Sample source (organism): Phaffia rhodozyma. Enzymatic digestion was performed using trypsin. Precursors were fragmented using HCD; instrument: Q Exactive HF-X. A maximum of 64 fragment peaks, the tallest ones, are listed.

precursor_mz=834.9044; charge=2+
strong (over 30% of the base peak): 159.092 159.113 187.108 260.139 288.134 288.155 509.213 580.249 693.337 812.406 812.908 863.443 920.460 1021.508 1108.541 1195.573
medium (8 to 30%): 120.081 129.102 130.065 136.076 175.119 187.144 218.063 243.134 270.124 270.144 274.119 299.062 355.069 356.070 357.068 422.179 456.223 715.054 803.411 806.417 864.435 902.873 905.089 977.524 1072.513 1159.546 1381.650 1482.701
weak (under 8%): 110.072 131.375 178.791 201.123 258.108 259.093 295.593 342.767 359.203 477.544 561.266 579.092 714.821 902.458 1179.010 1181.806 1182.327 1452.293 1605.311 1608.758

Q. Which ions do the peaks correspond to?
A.
175.119,y(1) +R
422.179,y(3) +C[Carbamidomethyl]S
509.213,y(4) +S
580.249,y(5) +A
693.337,y(6) +L
806.417,y(7) +L
863.443,y(8) +G
920.460,y(9) +G
1021.508,y(10) +T
1108.541,y(11) +S
1195.573,y(12) +S
1381.650,y(13) +W
1482.701,y(14) +T
187.108,b(2) +SV
288.155,b(3) +T
561.266,b(5) +WS
902.458,y(9)-H2O
270.144,b(3)-H2O
456.223,b(4)-H2O
159.113,a(2)
201.123,int. VT
260.139,int. TW-CO
270.124,int. TW-H2O
274.119,int. WS
288.134,int. TW
159.092,imm(W)

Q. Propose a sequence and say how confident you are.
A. SVTWSSTGGLLASC[Carbamidomethyl]SR (confidence 0.99)

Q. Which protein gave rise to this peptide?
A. Probable cytosolic iron-sulfur protein assembly protein 1 (CIA1, A0A0F7SS68), residues 127 to 142.

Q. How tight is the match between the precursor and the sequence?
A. The theoretical m/z is 834.9041, which gives an error of +0.3 ppm.

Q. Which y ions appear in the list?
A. y1, y3, y4, y5, y6, y7, y8, y9, y10, y11, y12, y13 and y14.

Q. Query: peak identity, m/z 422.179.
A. At m/z 422.179: y(3), corresponding to the last 3 residues (CSR), charge 1+.